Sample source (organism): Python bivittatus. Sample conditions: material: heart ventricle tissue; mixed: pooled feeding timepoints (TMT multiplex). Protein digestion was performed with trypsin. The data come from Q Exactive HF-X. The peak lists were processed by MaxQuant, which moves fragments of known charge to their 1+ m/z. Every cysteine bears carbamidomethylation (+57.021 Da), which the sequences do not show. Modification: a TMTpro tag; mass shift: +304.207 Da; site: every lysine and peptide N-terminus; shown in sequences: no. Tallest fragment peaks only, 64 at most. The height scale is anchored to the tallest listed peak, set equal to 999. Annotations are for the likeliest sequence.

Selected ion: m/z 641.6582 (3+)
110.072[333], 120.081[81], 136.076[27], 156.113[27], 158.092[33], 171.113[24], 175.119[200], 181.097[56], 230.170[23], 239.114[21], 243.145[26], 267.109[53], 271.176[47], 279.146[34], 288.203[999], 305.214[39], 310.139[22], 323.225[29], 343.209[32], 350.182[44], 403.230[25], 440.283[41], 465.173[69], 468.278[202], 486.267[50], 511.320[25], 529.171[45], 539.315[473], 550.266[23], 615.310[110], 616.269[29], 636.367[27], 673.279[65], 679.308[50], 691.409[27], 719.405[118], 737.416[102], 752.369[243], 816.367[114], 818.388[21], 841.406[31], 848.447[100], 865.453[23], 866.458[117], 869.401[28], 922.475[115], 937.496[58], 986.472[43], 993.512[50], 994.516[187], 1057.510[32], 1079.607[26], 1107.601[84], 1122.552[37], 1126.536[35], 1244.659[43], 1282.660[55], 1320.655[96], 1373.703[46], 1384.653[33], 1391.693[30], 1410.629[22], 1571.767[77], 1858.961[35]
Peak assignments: {"175.119": "y1 +R", "288.203": "y2 +I", "403.230": "y3 +D", "550.266": "y4 +M(+15.99)", "679.308": "y5 +E", "816.367": "y6 +H", "986.472": "y8 +GL", "1057.510": "y9 +A", "1384.653": "y12 +PTE", "468.278": "b1 +Y", "539.315": "b2 +A", "636.367": "b3 +P", "737.416": "b4 +T", "866.458": "b5 +E", "937.496": "b6 +A", "994.516": "b7 +G", "1107.601": "b8 +L", "1244.659": "b9 +H", "1373.703": "b10 +E", "818.388": "b12^2 +M(+15.99)D", "158.092": "y1-NH3", "271.176": "y2-NH3", "486.267": "y4-CH4SO", "615.310": "y5-CH4SO", "752.369": "y6-CH4SO", "865.453": "y7-CH4SO", "922.475": "y8-CH4SO", "993.512": "y9-CH4SO", "1122.552": "y10-CH4SO", "1320.655": "y12-CH4SO", "1391.693": "y13-CH4SO", "719.405": "b4-H2O", "848.447": "b5-H2O", "1571.767": "b12-CH4SO", "440.283": "a1", "511.320": "a2", "1079.607": "a8", "171.113": "int(GL)", "239.114": "int(HE-CO)", "267.109": "int(HE)", "529.171": "int(HEM(+15.99)D)", "110.072": "Imm-H", "136.076": "Imm-Y", "305.214": "intact tag"}
Sequence: YAPTEAGLHEM(+15.99)DIR (confidence 99%)
Chemical formula: C77[13C]7H132N20[15N]2O27S
Error: -0.0 ppm
Backbone bonds with an ion: 13 of 13
Observed mass: 1921.953 Da
Order not shown by the fragments: none